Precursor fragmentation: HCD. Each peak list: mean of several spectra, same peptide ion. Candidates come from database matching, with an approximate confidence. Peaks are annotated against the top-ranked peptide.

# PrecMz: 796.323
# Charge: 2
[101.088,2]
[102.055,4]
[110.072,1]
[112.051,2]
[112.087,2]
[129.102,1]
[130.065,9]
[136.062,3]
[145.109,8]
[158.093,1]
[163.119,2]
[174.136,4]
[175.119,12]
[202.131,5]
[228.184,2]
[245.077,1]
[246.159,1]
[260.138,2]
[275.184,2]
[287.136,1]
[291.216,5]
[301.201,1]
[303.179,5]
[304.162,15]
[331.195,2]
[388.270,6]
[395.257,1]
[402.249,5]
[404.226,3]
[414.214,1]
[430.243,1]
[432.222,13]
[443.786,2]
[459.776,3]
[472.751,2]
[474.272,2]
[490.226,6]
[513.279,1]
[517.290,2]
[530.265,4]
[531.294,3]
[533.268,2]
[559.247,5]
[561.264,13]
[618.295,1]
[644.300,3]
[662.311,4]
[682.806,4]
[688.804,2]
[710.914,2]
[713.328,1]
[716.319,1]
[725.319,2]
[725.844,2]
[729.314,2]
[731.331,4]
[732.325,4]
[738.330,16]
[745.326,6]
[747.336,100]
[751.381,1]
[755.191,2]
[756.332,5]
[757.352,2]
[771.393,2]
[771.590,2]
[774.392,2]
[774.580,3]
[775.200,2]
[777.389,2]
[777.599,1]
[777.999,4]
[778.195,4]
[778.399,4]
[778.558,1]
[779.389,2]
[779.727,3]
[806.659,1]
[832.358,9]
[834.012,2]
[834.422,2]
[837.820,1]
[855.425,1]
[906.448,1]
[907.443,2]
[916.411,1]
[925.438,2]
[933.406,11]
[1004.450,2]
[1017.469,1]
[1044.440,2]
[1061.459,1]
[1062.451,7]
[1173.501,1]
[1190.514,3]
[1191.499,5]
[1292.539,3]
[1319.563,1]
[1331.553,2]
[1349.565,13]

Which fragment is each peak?
imm(E) at 102.055, imm(R-NH3) at 112.087, tag ion at 145.109, y1-NH3 at 158.093, a1 at 174.136, y1 at 175.119, b1 at 202.131, a2 at 275.184, y2-NH3 at 287.136, b2 at 303.179, y2 at 304.162, a3 at 404.226, b3-H2O at 414.214, b3 at 432.222, y4 at 490.226, a4 at 533.268, y5-H3PO4 at 559.247, b4 at 561.264, b5-H2O at 644.300, b5 at 662.311, b6-H2O at 731.331, b6-H2O isotope at 732.325, y6-H3PO4 at 745.326, precursor-H3PO4 2+ at 747.336, y7-H3PO4 at 832.358, y8-H3PO4 at 933.406, b8-H3PO4 at 1004.450, b9-H3PO4 at 1061.459, y9-H3PO4 at 1062.451, b10-H3PO4 at 1190.514, y10-H3PO4 at 1191.499, y11-H3PO4 at 1292.539, b11-H3PO4 at 1319.563

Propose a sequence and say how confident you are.
(+144.10)-GTEETSWS(+79.97)GEER (confidence 98%)